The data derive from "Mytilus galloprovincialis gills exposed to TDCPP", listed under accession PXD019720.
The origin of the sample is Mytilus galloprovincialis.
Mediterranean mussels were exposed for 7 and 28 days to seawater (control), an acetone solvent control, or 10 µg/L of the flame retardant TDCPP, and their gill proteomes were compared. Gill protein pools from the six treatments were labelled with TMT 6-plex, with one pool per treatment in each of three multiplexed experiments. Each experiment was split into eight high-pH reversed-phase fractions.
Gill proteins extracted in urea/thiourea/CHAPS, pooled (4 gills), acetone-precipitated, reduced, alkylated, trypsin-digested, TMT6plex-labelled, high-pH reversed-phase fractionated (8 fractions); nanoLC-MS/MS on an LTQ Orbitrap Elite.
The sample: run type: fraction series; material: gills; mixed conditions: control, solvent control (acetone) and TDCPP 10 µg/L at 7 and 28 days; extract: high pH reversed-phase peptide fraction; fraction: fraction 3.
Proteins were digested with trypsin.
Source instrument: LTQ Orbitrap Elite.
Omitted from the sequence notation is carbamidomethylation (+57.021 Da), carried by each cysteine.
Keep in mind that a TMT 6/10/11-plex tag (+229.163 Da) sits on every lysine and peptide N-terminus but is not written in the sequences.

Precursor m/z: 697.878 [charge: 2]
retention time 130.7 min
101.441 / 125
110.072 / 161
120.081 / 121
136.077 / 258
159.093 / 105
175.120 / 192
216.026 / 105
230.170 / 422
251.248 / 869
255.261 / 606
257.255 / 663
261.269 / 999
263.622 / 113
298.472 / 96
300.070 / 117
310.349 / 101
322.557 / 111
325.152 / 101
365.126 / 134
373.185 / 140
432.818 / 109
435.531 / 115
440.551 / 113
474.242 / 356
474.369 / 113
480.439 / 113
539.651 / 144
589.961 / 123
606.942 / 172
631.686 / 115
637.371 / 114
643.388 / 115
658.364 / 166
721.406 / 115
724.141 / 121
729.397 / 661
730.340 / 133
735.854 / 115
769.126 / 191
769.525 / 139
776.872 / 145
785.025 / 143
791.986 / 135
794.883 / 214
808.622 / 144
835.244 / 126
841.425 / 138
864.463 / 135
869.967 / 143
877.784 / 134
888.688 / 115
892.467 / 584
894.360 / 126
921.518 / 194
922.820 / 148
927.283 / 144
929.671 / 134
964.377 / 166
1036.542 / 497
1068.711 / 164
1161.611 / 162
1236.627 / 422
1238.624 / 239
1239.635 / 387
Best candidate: EDIAAYITNR
Estimated confidence: near certain, 99%
Not ruled out: -
Mods: only the fixed ones
Molecular formula: C58[13C]4H100N15[15N]O20
Explained intensity: 25%
Backbone bonds with an ion: 6 of 9
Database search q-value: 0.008
From protein: alanine transaminase (MGAL_10B083291, A0A8B6CBI6)
Protein positions: 148-157
Organism: Mytilus galloprovincialis
Residues whose order the peaks leave open: I3-A4, I7-N9
Annotated peaks: 175.12 -> y1 +R | 921.52 -> y8 | 1036.54 -> y9 +D | 474.24 -> b2 +ED | 658.36 -> b4 +IA | 729.40 -> b5 +A | 892.47 -> b6 +Y | 373.19 -> y3-NH3 | 136.08 -> immonium Y | 230.17 -> whole tag